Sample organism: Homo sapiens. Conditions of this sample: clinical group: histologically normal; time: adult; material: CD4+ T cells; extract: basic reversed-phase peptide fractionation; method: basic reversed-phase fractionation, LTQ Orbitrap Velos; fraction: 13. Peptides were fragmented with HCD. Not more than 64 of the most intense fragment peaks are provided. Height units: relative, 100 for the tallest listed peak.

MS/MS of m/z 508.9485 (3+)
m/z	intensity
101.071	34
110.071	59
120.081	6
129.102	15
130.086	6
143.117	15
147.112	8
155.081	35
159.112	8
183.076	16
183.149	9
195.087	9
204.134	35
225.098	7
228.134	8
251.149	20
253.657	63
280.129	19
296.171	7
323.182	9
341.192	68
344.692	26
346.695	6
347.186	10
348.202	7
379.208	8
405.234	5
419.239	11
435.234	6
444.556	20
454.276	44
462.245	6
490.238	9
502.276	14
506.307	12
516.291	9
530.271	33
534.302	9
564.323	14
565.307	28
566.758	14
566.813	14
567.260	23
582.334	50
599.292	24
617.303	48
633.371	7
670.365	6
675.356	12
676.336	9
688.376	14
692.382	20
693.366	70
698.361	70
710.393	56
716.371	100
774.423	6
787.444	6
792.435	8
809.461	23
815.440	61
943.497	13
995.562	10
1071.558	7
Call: (-17.03)-QAPLHSVVQQLHGK, probability 99%
Modifications: cyclisation to pyroglutamate on the N-terminus | Matched intensity: 79% | Cleavages seen: 12 of 13 | Source protein: Ribosomal protein S6 kinase alpha-1 (RPS6KA1, Q15418) | Location: 397-410 | Taxon: Homo sapiens | Observed mass: 1523.824 Da
What each peak is:
* 101.071 = imm(Q)
* 110.071 = imm(H)
* 129.102 = y1-H2O
* 130.086 = y1-NH3
* 147.112 = y1
* 155.081 = a2
* 183.076 = b2
* 195.087 = HG internal
* 204.134 = y2
* 225.098 = HS internal
* 228.134 = VQ internal
* 251.149 = LH internal
* 280.129 = b3
* 323.182 = y3-H2O
* 341.192 = y3
* 347.186 = y6-NH3++
* 348.202 = PLH internal
* 379.208 = QLH internal
* 405.234 = y7++
* 419.239 = APLH internal
* 435.234 = PLHS internal
* 454.276 = y4
* 502.276 = a5
* 530.271 = b5
* 534.302 = PLHSV internal
* 565.307 = y5-NH3
* 566.813 = y10++
* 582.334 = y5
* 599.292 = b6-H2O
* 617.303 = b6
* 633.371 = PLHSVV internal
* 688.376 = a7
* 693.366 = y6-NH3
* 698.361 = b7-H2O
* 710.393 = y6
* 716.371 = b7
* 787.444 = a8
* 792.435 = y7-NH3
* 809.461 = y7
* 815.440 = b8
* 943.497 = b9
* 995.562 = y9
* 1071.558 = b10